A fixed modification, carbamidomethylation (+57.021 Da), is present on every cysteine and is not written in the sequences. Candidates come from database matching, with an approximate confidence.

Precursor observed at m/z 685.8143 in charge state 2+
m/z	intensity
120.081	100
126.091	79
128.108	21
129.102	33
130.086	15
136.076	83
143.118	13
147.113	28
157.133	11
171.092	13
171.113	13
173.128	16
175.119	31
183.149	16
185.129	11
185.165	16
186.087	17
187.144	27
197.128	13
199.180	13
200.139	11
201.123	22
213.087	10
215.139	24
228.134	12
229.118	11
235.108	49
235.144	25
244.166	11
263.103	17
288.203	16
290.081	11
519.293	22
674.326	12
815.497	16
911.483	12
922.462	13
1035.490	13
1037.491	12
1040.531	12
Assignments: 175.119 = y1 +R, 288.203 = y2 +L, 922.462 = y7, 1037.491 = y8 +D, 263.103 = b2 +DF, 235.108 = a2, 120.081 = imm. F, 136.076 = imm. Y
Putative peptide: DFADYLNEDLR
Certainty: 0.99
Modified residues: none | Calculated mass: 1369.6150 Da | Error: -0.7 ppm | Explained intensity: 36%

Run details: Proteins were proteolysed with trypsin. Run on Orbitrap Fusion, fragmented with HCD.